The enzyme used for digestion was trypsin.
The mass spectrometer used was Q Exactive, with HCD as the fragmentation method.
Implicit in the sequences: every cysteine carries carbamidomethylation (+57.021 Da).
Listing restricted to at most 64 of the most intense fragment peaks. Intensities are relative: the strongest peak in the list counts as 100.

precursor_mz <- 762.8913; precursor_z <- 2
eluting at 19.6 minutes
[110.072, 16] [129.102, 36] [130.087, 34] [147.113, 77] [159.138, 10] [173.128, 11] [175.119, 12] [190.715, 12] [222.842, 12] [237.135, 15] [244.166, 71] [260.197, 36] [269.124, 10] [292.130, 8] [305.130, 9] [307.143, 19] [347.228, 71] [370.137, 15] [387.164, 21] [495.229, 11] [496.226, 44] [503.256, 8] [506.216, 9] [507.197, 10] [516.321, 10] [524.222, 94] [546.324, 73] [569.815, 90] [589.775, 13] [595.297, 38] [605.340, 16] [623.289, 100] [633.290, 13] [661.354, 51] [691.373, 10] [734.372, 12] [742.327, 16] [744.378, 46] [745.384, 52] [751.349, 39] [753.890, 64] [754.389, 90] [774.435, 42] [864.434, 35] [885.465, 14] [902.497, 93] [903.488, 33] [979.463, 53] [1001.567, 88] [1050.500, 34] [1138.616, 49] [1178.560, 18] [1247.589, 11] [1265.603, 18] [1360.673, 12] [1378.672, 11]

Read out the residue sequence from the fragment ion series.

Precursor m/z = 762.8913, charge = 2+, neutral mass = 1523.768 Da.

Starting from water plus a proton (19.018), the y series reads from the C-terminus:
y1 147.113: +128.095 = K
y2 260.197: +113.084 = L/I
y3 347.228: +87.031 = S
y5 546.324: +199.096 = perhaps A + Q (order unknown)
y6 661.354: +115.030 = D
y7 774.435: +113.081 = L/I
y8 902.497: +128.062 = Q
y9 1001.567: +99.070 = V
y10 1138.616: +137.049 = H
MH+ exceeds the last y ion by 386.16, corresponding to a gap, not read here

Stepping through the b ions from the N-terminus, beginning from a proton (1.007):
b(n) 387.164: +386.157 = a gap, not read here
b(n) 524.222: +137.058 = H
b(n) 623.289: +99.067 = V
b(n) 751.349: +128.060 = Q
b(n) 864.434: +113.085 = L/I
b(n) 979.463: +115.029 = D
b(n) 1050.500: +71.037 = A
b(n) 1178.560: +128.060 = Q
b(n) 1265.603: +87.043 = S
b(n) 1378.672: +113.069 = L/I
(MH+ - H2O) less the final b ion: 128.09 = K

Combined: <386.157>HVQLDAQSLK. These steps give only the mass of each gap. I and L are not distinguished.

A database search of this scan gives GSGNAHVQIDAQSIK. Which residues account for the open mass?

The gap of 386.157 is GSGNA, calculated 386.155.
Total: 1523.769 Da calculated, 1523.768 Da from the precursor.

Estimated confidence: confident
Peak annotations: [(110.072, "imm(H)"), (129.102, "y1-H2O+"), (130.087, "y1-NH3+"), (147.113, "y1+"), (237.135, "int HV"), (260.197, "y2+"), (347.228, "y3+"), (370.137, "b5-NH3+"), (387.164, "b5+"), (496.226, "a6+"), (506.216, "b6-H2O+"), (507.197, "b6-NH3+"), (524.222, "b6+"), (546.324, "y5+"), (569.815, "y10++"), (589.775, "b12++"), (595.297, "a7+"), (605.340, "y11++"), (623.289, "b7+"), (633.290, "b13++"), (661.354, "y6+"), (734.372, "y14++"), (751.349, "b8+"), (753.890, "parent-H2O++"), (754.389, "parent-NH3++"), (774.435, "y7+"), (864.434, "b9+"), (885.465, "y8-NH3+"), (902.497, "y8+"), (979.463, "b10+"), (1001.567, "y9+"), (1050.500, "b11+"), (1138.616, "y10+"), (1178.560, "b12+"), (1247.589, "b13-H2O+"), (1265.603, "b13+"), (1360.673, "b14-H2O+"), (1378.672, "b14+")]